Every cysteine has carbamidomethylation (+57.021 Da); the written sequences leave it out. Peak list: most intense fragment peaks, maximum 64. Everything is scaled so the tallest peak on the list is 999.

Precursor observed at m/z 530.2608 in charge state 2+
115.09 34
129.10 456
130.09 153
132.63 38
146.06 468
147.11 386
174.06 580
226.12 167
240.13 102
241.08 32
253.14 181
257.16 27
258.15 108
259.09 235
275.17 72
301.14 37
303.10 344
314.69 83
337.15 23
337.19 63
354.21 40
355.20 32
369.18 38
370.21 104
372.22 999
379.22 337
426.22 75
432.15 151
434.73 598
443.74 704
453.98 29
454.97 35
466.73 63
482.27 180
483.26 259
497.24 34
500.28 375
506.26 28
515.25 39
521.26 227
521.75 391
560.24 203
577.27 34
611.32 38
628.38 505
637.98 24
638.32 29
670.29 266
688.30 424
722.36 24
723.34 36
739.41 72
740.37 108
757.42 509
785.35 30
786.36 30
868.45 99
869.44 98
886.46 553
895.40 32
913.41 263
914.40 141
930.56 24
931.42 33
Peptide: [Acetyl]-MEEKQPQK (confidence 99%)
PTMs: acetylation on the N-terminus; Explained intensity: 89%; Bond coverage: 7 of 7; Taxon: Homo sapiens; Neutral mass: 1058.507 Da; Residues whose order the peaks leave open: none
Labelled peaks: 372.22 (y3), 443.74 (y7^2), 434.73 (y7-18^2), 174.06 (b1), 886.46 (y7), 757.42 (y6), 628.38 (y5), 146.06 (a1), 129.10 (y1-18), 688.30 (b5), 521.75 (precursor-17^2), 147.11 (y1), 500.28 (y4), 303.10 (b2), 379.22 (y6^2), 670.29 (b5-18), 913.41 (b7), 483.26 (y4-17), 259.09 (internal-EE), 521.26 (precursor-18^2), 560.24 (b4), 482.27 (y4-18), 226.12 (internal-QP), 130.09 (y1-17), 432.15 (b3), 258.15 (y2-17), 370.21 (y6-18^2), 868.45 (y7-18), 869.44 (y7-17), 314.69 (y5^2), 739.41 (y6-18), 275.17 (y2), 354.21 (y3-18), 515.25 (internal-EEKQ), 895.40 (b7-18), 241.08 (internal-EE-18), 355.20 (y3-17), 786.36 (b6 isotope), 785.35 (b6), 257.16 (y2-18)

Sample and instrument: The sample was obtained from Homo sapiens. For digestion, trypsin was used. Precursors were fragmented using HCD.